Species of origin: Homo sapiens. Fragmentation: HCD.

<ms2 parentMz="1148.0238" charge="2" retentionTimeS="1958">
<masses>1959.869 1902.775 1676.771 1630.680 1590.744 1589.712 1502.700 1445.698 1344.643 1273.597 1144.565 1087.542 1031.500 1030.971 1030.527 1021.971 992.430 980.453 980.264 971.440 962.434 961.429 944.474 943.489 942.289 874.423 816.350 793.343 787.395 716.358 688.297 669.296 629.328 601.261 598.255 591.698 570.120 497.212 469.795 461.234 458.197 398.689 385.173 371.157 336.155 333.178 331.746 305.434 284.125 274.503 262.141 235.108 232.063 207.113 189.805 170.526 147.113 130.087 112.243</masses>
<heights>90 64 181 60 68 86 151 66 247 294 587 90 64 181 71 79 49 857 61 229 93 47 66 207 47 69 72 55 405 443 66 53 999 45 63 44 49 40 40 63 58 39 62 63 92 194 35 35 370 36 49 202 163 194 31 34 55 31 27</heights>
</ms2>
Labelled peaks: 629.328 (y6) | 980.453 (y22 2+) | 1144.565 (y13) | 716.358 (y7) | 787.395 (y8) | 284.125 (internal PAD) | 1273.597 (y14) | 1344.643 (y15) | 971.440 (y22-H2O 2+) | 943.489 (y10) | 235.108 (b2) | 207.113 (a2) | 333.178 (y3) | 1030.971 (y23 2+) | 1676.771 (y19) | 1502.700 (y17) | 336.155 (b3) | 1087.542 (y12) | 1959.869 (y22) | 1589.712 (y18) | 1021.971 (y23-H2O 2+) | 1030.527 (y11) | 688.297 (b7-H2O) | 1445.698 (y16) | 461.234 (y4) | 371.157 (internal PADS) | 385.173 (internal TPAD) | 147.113 (y1) | 793.343 (b8) | 262.141 (y2) | 601.261 (b6-H2O) | 130.087 (y1-NH3)
Leading candidate: SFTPADSSGTAEGGSGVASPAQADK (very high)
PTMs: none
Molecular formula: C94H147N27O40
Explained intensity: 82%
Bonds covered: 19 of 24
Organism: Homo sapiens
Observed mass: 2294.033 Da
Residues the ladder does not order: S1-F2, P4-D6, G16-V17, P20-A21